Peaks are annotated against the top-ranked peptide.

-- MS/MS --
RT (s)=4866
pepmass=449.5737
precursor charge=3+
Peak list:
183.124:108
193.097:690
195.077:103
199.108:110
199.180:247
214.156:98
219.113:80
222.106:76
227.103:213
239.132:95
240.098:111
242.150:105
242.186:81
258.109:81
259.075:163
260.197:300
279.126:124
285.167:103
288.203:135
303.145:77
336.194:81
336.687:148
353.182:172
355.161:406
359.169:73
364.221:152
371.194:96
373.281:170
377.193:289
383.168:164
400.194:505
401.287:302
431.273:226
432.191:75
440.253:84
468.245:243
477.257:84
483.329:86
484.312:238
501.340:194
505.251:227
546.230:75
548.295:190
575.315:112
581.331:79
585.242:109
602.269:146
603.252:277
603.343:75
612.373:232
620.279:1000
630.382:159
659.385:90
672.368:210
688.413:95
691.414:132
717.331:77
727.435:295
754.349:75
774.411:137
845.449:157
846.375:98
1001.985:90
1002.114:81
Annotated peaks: 260.197 y2+ +LK, 373.281 y3+ +L, 501.340 y4+ +Q, 630.382 y5+ +E, 727.435 y6+ +P, 364.221 y6++, 377.193 b3+ +GYR, 505.251 b4+ +Q, 620.279 b5+ +D, 717.331 b6+ +P, 359.169 b6++, 846.375 b7+ +E, 242.186 y2-H2O+, 483.329 y4-H2O+, 484.312 y4-NH3+, 612.373 y5-H2O+, 602.269 b5-H2O+, 603.252 b5-NH3+, 193.097 a2+, 477.257 a4+, 199.108 internal PE-CO, 214.156 internal QL-CO, 227.103 internal PE, 240.098 internal EQ-H2O, 242.150 internal QL, 258.109 internal EQ, 285.167 internal RQ, 353.182 internal EQL-H2O, 355.161 internal PEQ, 371.194 internal EQL, 400.194 internal RQD, 468.245 internal PEQL, 581.331 internal PEQLL
Peptide call: GYRQDPEQLLK 99%
Modified residues: none
Formula: C59H95N17O19
Error: +0.2 ppm
Share of listed intensity explained: 65%
Bonds covered: 7 of 10
Protein match: GTP cyclohydrolase 1 (folE, Q8KEA8)
Species: Chlorobaculum tepidum

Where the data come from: Sample from Chlorobaculum tepidum TLS. Proteolysis: trypsin. Precursor fragmentation: HCD.